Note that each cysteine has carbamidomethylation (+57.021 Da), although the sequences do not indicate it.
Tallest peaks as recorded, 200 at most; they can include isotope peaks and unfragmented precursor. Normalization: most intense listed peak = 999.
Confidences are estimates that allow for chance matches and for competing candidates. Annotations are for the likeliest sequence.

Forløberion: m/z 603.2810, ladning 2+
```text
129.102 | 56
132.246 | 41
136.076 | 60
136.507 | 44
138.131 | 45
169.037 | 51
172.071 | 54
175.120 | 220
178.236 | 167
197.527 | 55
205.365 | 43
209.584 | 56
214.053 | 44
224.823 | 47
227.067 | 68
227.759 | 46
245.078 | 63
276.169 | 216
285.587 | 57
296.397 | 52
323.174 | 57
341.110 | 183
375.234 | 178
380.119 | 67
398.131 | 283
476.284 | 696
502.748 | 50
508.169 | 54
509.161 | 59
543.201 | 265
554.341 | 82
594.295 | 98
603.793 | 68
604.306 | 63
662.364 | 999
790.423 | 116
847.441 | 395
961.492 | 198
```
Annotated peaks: 175.120 is y1 +R, 276.169 is y2 +T, 375.234 is y3 +V, 476.284 is y4 +T, 662.364 is y5 +W, 790.423 is y6 +Q, 847.441 is y7 +G, 961.492 is y8 +N, 245.078 is b2 +ED, 323.174 is y5-NH3(2+), 227.067 is b2-H2O, 341.110 is b3-H2O, 398.131 is b4-H2O, 172.071 is int. NG
Assignment: EDNGQWTVTR
How sure: secure, 99%
Precursor mass error: +0.2 ppm; Explained intensity: 69%; Neutral mass: 1204.547 Da

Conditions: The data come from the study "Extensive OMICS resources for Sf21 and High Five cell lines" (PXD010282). The study covers Spodoptera frugiperda and Trichoplusia ni. Experimental condition: strain: High Five; material: cells; extract: tryptic peptides, high pH reversed-phase prefractionated; method: MaxQuant Andromeda peak list, HCD FTMS. Proteins were cut into peptides with trypsin. Multiply charged fragments may be listed at their singly charged m/z, since the data were charge-deconvoluted.